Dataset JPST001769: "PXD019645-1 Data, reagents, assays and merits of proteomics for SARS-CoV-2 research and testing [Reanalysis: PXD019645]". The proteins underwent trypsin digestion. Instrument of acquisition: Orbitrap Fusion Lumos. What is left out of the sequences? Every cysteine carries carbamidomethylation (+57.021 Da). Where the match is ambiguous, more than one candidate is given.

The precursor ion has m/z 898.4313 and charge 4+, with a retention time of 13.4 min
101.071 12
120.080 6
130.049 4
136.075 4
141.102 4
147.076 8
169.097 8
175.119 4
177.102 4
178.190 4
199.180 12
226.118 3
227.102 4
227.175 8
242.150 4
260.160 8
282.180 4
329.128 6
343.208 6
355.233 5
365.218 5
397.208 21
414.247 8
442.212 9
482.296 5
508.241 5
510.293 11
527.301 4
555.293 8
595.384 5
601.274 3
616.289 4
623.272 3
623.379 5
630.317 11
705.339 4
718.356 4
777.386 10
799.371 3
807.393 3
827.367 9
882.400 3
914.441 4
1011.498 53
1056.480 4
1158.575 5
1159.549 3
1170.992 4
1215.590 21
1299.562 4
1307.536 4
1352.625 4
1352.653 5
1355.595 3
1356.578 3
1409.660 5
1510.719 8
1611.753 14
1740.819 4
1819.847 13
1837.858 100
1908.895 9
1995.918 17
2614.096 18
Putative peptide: ILQPALDLLGSEDDDSAPETTGHGFPHFSEAPAR - very high, 99%
Elemental formula: C157H236N42O55 | Mass error: -0.0 ppm | Intensity explained: 77% | Backbone bonds with an ion: 21 of 33 | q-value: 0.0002
Assigned peaks: 101.071 is Imm-Q | 120.080 is Imm-F | 141.102 is internal PA-CO | 169.097 is internal PA | 175.119 is y1 | 199.180 is a2 | 226.118 is internal QP | 227.102 is internal PE | 227.175 is b2 | 242.150 is internal LQ | 282.180 is internal PAL | 343.208 is y3 | 355.233 is b3 | 397.208 is internal PALD | 414.247 is y4 | 510.293 is internal PALDL | 623.379 is internal PALDLL | 630.317 is y6 | 705.339 is y13++ | 777.386 is y7 | 914.441 is y8 | 1011.498 is y9 | 1158.575 is y10 | 1170.992 is y22++ | 1215.590 is y11 | 1307.536 is y25++ | 1352.653 is y12 | 1355.595 is y26-NH3++ | 1409.660 is y13 | 1510.719 is y14 | 1611.753 is y15 | 1740.819 is y16 | 1819.847 is y17-H2O | 1837.858 is y17 | 1908.895 is y18 | 1995.918 is y19 | 2614.096 is y25